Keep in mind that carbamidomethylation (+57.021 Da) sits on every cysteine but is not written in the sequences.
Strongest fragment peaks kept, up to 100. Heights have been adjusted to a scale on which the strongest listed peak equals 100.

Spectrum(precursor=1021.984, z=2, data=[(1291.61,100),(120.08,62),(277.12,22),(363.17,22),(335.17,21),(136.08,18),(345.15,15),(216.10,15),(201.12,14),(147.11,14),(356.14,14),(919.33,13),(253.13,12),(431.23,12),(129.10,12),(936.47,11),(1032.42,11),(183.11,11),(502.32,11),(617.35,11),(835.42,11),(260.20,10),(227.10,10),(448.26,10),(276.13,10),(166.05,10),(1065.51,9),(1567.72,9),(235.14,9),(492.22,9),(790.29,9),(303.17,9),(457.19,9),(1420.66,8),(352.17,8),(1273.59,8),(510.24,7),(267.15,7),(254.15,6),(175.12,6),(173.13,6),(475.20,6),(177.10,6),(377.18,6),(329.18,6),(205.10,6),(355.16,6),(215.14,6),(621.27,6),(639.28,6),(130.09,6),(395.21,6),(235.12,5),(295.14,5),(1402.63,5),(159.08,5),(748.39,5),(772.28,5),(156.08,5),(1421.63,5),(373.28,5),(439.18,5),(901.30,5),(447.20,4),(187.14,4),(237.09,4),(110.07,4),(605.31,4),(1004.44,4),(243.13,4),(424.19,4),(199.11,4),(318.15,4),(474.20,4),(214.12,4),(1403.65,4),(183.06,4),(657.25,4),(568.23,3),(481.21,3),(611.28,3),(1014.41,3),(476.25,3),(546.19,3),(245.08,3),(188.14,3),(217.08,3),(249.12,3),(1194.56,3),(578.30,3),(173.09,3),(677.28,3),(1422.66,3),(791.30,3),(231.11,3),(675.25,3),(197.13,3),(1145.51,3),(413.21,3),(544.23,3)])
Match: ISAGFFEPEETSMDEILK (99%)
Modifications: none
Calculated mass: 2041.9554 Da
Explained intensity: 63%
Order not fixed by the main ion series: I1-S2, A3-G4
Peaks accounted for:
120.08  imm(F)
129.10  y1-H2O
130.09  y1-NH3
147.11  y1
159.08  internal-SA
173.13  a2
177.10  internal-GF-CO
183.11  b2-H2O
199.11  internal-EP-CO
201.12  b2
205.10  internal-GF
215.14  internal-EI-CO
216.10  internal-SAG
217.08  internal-DE-CO
227.10  internal-EP
243.13  internal-EI
245.08  internal-DE
249.12  internal-FE-CO
254.15  b3-H2O
260.20  y2
267.15  internal-FF-CO
276.13  internal-AGF
277.12  internal-FE
295.14  internal-FF
329.18  b4
352.17  internal-GFF
356.14  internal-EPE
363.17  internal-SAGF
373.28  y3
424.19  internal-FFE
448.26  a5
457.19  internal-PEET
476.25  b5
481.21  internal-GFFE
502.32  y4
544.23  internal-PEETS
605.31  b6-H2O
617.35  y5
748.39  y6
835.42  y7
936.47  y8
1065.51  y9
1194.56  y10
1273.59  y11-H2O
1291.61  y11
1402.63  y12-H2O
1420.66  y12
1567.72  y13

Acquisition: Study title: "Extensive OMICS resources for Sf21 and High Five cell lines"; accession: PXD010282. Species in the dataset: Spodoptera frugiperda and Trichoplusia ni. Digestion of the proteins employed trypsin. The software merged each recognised isotope cluster into one peak at charge 1.